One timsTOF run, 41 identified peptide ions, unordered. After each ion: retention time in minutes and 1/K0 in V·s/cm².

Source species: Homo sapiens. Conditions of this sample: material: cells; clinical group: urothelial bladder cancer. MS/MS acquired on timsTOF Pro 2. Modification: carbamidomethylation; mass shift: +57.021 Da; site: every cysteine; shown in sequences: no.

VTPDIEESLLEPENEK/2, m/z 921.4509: 31.3 min, 1/K0 1.080
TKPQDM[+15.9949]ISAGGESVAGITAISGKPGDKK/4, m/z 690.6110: 19.7 min, 1/K0 0.885
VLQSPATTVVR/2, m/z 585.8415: 17.5 min, 1/K0 0.864
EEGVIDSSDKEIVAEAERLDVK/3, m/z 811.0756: 31.7 min, 1/K0 1.031
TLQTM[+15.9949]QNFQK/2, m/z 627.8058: 10.9 min, 1/K0 0.881
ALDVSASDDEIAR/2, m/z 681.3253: 19.2 min, 1/K0 0.955
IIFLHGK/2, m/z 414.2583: 17.8 min, 1/K0 0.768
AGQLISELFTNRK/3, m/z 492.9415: 31.9 min, 1/K0 0.758
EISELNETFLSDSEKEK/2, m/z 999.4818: 26.4 min, 1/K0 1.135
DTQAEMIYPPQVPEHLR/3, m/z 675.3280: 27.6 min, 1/K0 0.824
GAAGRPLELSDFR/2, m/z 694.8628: 23.4 min, 1/K0 0.959
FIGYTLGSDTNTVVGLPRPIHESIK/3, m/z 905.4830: 31.8 min, 1/K0 1.039
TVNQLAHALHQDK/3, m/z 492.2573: 13.8 min, 1/K0 0.763
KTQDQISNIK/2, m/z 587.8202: 8.1 min, 1/K0 0.874
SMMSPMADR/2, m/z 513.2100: 16.3 min, 1/K0 0.822
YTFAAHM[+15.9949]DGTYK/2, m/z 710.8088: 13.1 min, 1/K0 0.968
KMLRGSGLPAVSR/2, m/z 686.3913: 12.8 min, 1/K0 0.947
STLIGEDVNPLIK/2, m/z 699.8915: 32.0 min, 1/K0 0.960
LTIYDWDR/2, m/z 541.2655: 30.2 min, 1/K0 0.849
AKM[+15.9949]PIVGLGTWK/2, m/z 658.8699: 23.6 min, 1/K0 0.929
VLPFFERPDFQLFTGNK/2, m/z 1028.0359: 40.6 min, 1/K0 1.201
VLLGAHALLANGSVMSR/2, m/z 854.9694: 28.4 min, 1/K0 1.113
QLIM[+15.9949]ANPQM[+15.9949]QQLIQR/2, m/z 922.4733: 23.2 min, 1/K0 1.081
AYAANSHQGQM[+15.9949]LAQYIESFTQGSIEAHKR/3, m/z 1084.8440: 34.9 min, 1/K0 1.203
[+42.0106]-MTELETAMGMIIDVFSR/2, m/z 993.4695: 42.7 min, 1/K0 1.237
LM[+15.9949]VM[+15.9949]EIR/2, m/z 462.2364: 15.8 min, 1/K0 0.781
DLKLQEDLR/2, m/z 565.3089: 20.3 min, 1/K0 0.866
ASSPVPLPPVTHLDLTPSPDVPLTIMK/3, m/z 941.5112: 40.6 min, 1/K0 1.012
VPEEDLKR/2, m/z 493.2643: 7.8 min, 1/K0 0.794
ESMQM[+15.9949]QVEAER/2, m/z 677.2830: 12.4 min, 1/K0 0.915
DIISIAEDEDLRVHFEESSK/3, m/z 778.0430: 33.8 min, 1/K0 0.947
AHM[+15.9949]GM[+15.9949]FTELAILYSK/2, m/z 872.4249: 31.9 min, 1/K0 1.079
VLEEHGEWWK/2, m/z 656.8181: 22.3 min, 1/K0 0.927
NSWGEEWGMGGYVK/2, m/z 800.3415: 32.1 min, 1/K0 1.003
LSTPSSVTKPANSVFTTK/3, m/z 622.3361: 20.0 min, 1/K0 0.817
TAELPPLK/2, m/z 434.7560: 19.5 min, 1/K0 0.767
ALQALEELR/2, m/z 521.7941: 26.9 min, 1/K0 0.842
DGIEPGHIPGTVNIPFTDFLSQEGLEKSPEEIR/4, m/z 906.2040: 40.9 min, 1/K0 0.979
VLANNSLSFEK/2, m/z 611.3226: 21.3 min, 1/K0 0.899
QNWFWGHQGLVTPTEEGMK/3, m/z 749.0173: 32.5 min, 1/K0 0.877
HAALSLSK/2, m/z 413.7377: 9.5 min, 1/K0 0.768